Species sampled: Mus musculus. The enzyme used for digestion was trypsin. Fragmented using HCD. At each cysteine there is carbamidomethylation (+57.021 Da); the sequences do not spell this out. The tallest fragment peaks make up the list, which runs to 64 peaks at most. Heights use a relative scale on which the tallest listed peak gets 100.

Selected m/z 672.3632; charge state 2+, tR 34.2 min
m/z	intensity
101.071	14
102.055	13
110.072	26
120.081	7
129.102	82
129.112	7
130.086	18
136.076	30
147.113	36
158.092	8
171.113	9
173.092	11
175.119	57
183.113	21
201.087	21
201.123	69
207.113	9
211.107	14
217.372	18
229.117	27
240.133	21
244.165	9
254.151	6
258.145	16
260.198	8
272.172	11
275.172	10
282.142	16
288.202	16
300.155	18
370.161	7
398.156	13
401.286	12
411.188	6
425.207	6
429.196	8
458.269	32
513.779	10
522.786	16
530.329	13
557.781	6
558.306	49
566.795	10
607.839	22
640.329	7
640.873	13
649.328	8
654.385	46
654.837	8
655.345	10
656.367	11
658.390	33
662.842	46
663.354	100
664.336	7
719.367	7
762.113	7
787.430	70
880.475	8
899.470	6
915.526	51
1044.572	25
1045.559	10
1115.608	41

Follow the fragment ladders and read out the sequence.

The precursor at m/z 672.3632 with charge 2+ has a neutral mass of 1342.712 Da.

y series, read from the C-terminus, beginning at water plus a proton (19.018):
y1 175.119: +156.101 = R
y2 288.202: +113.083 = L/I
y3 401.286: +113.084 = L/I
y4 530.329: +129.043 = E
y5 658.390: +128.061 = Q
y6 787.430: +129.040 = E
y7 915.526: +128.096 = K
y8 1044.572: +129.046 = E
y9 1115.608: +71.036 = A
From the last y ion to the intact peptide (MH+): 228.11 = a gap consistent with D + L/I, or E + V, or M + P

b-ion ladder, read starting at the N-terminus, from a single proton (1.007):
b2 229.117: +228.110 = a gap consistent with D + L/I, or E + V, or M + P
b3 300.155: +71.038 = A
b4 429.196: +129.041 = E

The steps fix <gap 228.110>AEKEQELLR, where a mass stands for residues that they leave open. Read L as L or I.

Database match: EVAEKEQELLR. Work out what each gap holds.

EV weighs 228.111, for the gap of 228.110.
Whole peptide: calculated 1342.709 Da, measured 1342.712.

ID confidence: 99%
Fragment matches:
175.12: y(1) +R
288.20: y(2) +L
401.29: y(3) +L
530.33: y(4) +E
658.39: y(5) +Q
787.43: y(6) +E
915.53: y(7) +K
458.27: y(7) 2+
1044.57: y(8) +E
522.79: y(8) 2+
1115.61: y(9) +A
558.31: y(9) 2+
607.84: y(10) 2+ +V
229.12: b(2) +EV
300.16: b(3) +A
429.20: b(4) +E
158.09: y(1)-NH3
513.78: y(8)-H2O 2+
211.11: b(2)-H2O
282.14: b(3)-H2O
411.19: b(4)-H2O
102.06: a(1)
201.12: a(2)
663.35: prec-H2O 2+
171.11: int(VA)
173.09: int(AE-CO)
201.09: int(AE)
240.13: int(EK-H2O)
258.15: int(EK)
101.07: imm. Q
129.11: imm. R